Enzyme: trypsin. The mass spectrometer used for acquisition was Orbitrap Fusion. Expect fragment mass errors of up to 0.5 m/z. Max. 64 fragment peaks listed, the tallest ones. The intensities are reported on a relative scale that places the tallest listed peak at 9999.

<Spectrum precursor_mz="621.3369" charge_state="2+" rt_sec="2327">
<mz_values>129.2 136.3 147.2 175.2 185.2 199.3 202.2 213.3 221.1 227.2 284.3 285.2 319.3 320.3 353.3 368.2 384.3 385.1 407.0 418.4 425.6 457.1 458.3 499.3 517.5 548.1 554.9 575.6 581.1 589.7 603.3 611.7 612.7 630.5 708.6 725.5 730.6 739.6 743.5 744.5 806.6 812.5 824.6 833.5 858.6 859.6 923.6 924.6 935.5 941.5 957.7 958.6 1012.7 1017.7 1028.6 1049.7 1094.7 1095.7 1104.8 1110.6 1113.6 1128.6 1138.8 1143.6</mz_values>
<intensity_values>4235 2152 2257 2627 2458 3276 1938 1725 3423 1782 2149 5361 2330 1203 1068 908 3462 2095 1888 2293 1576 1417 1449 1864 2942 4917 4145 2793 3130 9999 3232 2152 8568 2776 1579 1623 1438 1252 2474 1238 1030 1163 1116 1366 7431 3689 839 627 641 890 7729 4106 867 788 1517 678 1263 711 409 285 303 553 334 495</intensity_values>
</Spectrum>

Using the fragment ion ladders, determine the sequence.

Taking the precursor at m/z 621.3369 with its charge of 2+, we get a neutral mass of 1240.659 Da.

Take water plus a proton (19.018) as the start and read the y series from the C-terminus:
y1 175.2: +156.2 = R
y3 319.3: +144.1 = possibly G + S
y4 418.4: +99.1 = V
y5 517.5: +99.1 = V
y6 630.5: +113.0 = L/I
y7 743.5: +113.0 = L/I
y8 858.6: +115.1 = D
y9 957.7: +99.1 = V
y10 1094.7: +137.0 = H
Mass difference, last y ion to MH+: 147.0 = possibly F, or M(+15.99)

With a proton (1.007) as the starting point, the b ladder from the N-terminus reads:
b2 285.2: +284.2 = possibly F + H, or H + M(+15.99), or K/Q + R
b3 384.3: +99.1 = V
b4 499.3: +115.0 = D
b6 725.5: +226.2 = possibly E + P, or L/I + L/I
b7 824.6: +99.1 = V
b8 923.6: +99.0 = V
From the last b ion to the whole peptide (MH+, less water): 300.1 = possibly H + Y, or N + W

These singly charged ions give only part of the sequence: {147.0}HVDLLVV{144.1}R. L is written for L/I.

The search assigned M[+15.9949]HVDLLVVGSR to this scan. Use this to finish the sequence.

The gap of 147.0 is M[+15.9949], calculated 147.035.
The gap of 144.1 is GS, calculated 144.053.
Whole peptide: calculated 1240.660 Da, measured 1240.659.

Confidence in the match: 0.99
Annotated peaks: [(175.2, "y1 +R"), (319.3, "y3 +GS"), (418.4, "y4 +V"), (517.5, "y5 +V"), (630.5, "y6 +L"), (743.5, "y7 +L"), (858.6, "y8 +D"), (957.7, "y9 +V"), (1094.7, "y10 +H"), (548.1, "y10 2+"), (285.2, "b2 +M[+15.9949]H"), (384.3, "b3 +V"), (499.3, "b4 +D"), (725.5, "b6 +LL"), (824.6, "b7 +V"), (923.6, "b8 +V"), (806.6, "b7-H2O"), (1049.7, "b10-H2O"), (612.7, "precursor-H2O 2+"), (744.5, "y7 13C"), (859.6, "y8 13C"), (924.6, "b8 13C"), (958.6, "y9 13C"), (1095.7, "y10 13C")]